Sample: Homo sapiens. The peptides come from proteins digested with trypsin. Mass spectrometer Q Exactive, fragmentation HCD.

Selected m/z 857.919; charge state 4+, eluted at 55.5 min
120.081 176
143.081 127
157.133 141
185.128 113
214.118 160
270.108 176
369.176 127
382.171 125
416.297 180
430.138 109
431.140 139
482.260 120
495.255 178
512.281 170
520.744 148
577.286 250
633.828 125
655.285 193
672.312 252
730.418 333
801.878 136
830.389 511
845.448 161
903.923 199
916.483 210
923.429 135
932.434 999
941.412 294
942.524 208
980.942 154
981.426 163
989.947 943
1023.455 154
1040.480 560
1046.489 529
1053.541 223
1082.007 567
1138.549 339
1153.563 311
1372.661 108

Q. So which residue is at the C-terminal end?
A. K, that is, lysine.

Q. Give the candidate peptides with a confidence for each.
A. AAAANLC[Carbamidomethyl]PGDVILAIDGFGTESMTHADAQDRIK
Confidence in the match: high
Also possible: none

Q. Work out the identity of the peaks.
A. y_3 (416.30), y_6 (730.42), y_7 (845.45), y_8 (916.48), y_9 (1053.54), y_12 (1372.66), y_14(2+) (801.88), y_15(2+) (830.39), y_16(2+) (903.92), y_17(2+) (932.43), y_18(2+) (989.95), y_19(2+) (1046.49), y_20(2+) (1082.01), y_21(2+) (1138.55), b_2 (143.08), b_3 (214.12), b_6 (512.28), b_7 (672.31), b_10 (941.41), b_11 (1040.48), b_12 (1153.56), y_17-18(2+) (923.43), y_18-18(2+) (980.94), y_18-17(2+) (981.43), b_5-17 (382.17), b_6-17 (495.26), b_7-17 (655.29), b_11-17 (1023.46), internal-LA-28 (157.13), internal-LA (185.13), internal-PGD (270.11), internal-PGDV (369.18), internal-C[Carbamidomethyl]PGD (430.14), internal-PGDVI (482.26), F immonium (120.08)

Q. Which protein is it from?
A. PDZ and LIM domain protein 3 (PDLIM3, Q53GG5), residues 38 to 70.

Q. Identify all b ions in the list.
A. b2, b3, b6, b7, b10, b11 and b12.